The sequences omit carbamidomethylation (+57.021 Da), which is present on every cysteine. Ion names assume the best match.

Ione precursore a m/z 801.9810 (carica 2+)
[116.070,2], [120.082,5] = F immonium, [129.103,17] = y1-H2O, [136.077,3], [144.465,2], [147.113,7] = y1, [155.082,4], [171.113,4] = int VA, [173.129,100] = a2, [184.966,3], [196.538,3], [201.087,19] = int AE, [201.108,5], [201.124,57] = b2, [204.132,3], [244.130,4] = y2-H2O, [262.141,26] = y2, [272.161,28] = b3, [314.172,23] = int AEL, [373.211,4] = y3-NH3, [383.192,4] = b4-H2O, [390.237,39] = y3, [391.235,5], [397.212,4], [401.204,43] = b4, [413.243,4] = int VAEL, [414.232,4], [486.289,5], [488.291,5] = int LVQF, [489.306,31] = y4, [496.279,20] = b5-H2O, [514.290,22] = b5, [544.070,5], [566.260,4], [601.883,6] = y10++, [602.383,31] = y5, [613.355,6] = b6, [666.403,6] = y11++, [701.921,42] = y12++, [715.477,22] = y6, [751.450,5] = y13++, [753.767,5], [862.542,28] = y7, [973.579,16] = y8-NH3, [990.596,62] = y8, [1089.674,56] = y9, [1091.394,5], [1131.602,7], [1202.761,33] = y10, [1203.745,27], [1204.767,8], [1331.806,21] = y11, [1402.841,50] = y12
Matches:
#1 TVAELVQFLLVKDK, 99%
Elemental formula: C75H127N17O21 | Monoisotopic mass: 1601.9392 Da | Share of listed intensity explained: 89% | Backbone bonds with an ion: 13 of 13 | Source protein: Melanoma-associated antigen F1 (MAGEF1, Q9HAY2) | Protein's organism: Homo sapiens | Precursor neutral mass: 1601.947 Da | Order not shown by the fragments: none

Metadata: Sampled organism(s): Homo sapiens. Enzyme used for proteolysis: trypsin. Note that fragmentation was by HCD.